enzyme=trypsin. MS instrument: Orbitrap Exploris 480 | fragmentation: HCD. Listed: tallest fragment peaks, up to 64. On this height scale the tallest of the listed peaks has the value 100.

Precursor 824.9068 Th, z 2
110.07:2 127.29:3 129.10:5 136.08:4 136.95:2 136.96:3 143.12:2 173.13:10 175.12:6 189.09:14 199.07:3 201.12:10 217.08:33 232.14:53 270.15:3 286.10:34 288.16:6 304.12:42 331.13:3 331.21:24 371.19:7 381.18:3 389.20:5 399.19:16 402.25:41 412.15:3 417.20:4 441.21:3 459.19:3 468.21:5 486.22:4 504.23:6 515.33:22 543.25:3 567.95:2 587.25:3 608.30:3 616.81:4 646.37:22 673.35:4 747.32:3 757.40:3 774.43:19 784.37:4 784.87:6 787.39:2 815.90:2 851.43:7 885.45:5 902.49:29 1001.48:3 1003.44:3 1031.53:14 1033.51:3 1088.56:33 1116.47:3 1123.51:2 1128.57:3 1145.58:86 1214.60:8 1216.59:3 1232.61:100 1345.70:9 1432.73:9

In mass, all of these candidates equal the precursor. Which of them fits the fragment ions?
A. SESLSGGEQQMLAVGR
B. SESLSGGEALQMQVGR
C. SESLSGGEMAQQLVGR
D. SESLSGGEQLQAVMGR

A, SESLSGGEQQMLAVGR.

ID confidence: very high
Ions assigned: 173.13 [int(SL-CO)]; 175.12 [y_1]; 189.09 [a_2]; 199.07 [b_2-H2O]; 201.12 [int(SL)]; 217.08 [b_2]; 232.14 [y_2]; 270.15 [int(SLS-H2O)]; 286.10 [b_3-H2O]; 288.16 [int(SLS)]; 304.12 [b_3]; 331.13 [int(SGGE)]; 331.21 [y_3]; 389.20 [a_4]; 399.19 [b_4-H2O]; 402.25 [y_4]; 417.20 [b_4]; 486.22 [b_5-H2O]; 504.23 [b_5]; 515.33 [y_5]; 543.25 [b_6-H2O]; 616.81 [y_12 2+]; 646.37 [y_6]; 673.35 [y_13 2+]; 747.32 [b_8]; 774.43 [y_7]; 815.90 [precursor-H2O 2+]; 902.49 [y_8]; 1003.44 [b_10]; 1031.53 [y_9]; 1088.56 [y_10]; 1116.47 [b_11-H2O]; 1145.58 [y_11]; 1214.60 [y_12-H2O]; 1232.61 [y_12]; 1345.70 [y_13]; 1432.73 [y_14]